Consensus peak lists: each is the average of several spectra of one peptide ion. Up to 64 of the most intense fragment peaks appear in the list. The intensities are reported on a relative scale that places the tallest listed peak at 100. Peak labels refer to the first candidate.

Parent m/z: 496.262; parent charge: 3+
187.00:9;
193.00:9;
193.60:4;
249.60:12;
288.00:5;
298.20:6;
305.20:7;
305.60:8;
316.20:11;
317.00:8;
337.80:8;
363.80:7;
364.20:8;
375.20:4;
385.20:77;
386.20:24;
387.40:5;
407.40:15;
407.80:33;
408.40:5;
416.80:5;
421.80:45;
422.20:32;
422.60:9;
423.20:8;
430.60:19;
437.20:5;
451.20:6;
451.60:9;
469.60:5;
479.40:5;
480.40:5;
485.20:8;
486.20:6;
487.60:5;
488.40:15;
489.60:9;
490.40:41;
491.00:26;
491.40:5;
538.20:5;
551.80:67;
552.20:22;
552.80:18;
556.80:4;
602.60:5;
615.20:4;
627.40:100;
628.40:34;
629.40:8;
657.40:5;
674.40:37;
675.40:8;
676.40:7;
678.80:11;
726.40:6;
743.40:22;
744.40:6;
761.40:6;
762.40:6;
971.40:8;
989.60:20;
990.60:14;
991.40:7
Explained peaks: 385.20 y3, 627.40 y5, 726.40 y6, 364.20 y6 2+, 407.40 y7 2+, 678.80 y12 2+, 375.20 b4, 488.40 b5, 674.40 b6, 337.80 b6 2+, 761.40 b7, 430.60 b8 2+, 989.60 b9, 551.80 b10 2+, 480.40 y4-H2O, 743.40 b7-H2O, 421.80 b8-H2O 2+, 490.40 precursor-H2O 3+, 386.20 y3 isotope, 628.40 y5 isotope, 675.40 b6 isotope, 744.40 b7-H2O isotope, 990.60 b9 isotope
Sequence: MGGELWSVEIPLR
Estimated probability: 0.99
Elemental formula: C67H107N17O19S | Matched intensity: 62% | Bond coverage: 8 of 12 | Order not fixed by the main ion series: G2-E4, P11-R13

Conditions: Sample species: Danio rerio. Fragmentation was done with CID. Fragments were measured at unit resolution, so match them within 0.5 m/z.